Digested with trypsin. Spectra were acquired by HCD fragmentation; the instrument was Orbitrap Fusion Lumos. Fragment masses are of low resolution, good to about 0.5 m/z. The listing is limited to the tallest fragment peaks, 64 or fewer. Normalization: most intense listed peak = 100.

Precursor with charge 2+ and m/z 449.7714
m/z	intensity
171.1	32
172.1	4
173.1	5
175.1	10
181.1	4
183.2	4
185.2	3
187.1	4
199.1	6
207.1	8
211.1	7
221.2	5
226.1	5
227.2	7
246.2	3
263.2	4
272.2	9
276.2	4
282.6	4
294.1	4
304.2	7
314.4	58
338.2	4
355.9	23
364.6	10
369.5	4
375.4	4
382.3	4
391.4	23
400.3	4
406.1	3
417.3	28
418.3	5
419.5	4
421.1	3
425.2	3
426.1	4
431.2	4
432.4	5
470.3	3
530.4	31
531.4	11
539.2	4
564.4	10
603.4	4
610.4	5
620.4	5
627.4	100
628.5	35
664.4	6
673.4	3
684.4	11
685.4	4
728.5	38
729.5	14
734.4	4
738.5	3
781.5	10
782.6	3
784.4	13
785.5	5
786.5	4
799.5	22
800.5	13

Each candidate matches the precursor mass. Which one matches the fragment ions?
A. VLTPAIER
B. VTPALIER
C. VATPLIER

Candidate C, VATPLIER.

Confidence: very high
Fragment assignments: 627.4 (y(5)), 314.4 (y(5)(2+)), 728.5 (y(6)), 628.5 (y(5)+i), 171.1 (b(2)), 530.4 (y(4)), 417.3 (y(3)), 355.9 (y(6)-H2O(2+)), 391.4 (y(7)-H2O(2+)), 799.5 (y(7)), 729.5 (y(6)+i), 800.5 (y(7)+i), 531.4 (y(4)+i), 364.6 (y(6)(2+)), 781.5 (y(7)-H2O), 175.1 (y(1)), 272.2 (b(3)), 304.2 (y(2)), 610.4 (y(5)-NH3), 418.3 (y(3)+i), 782.6 (y(7)-H2O+i)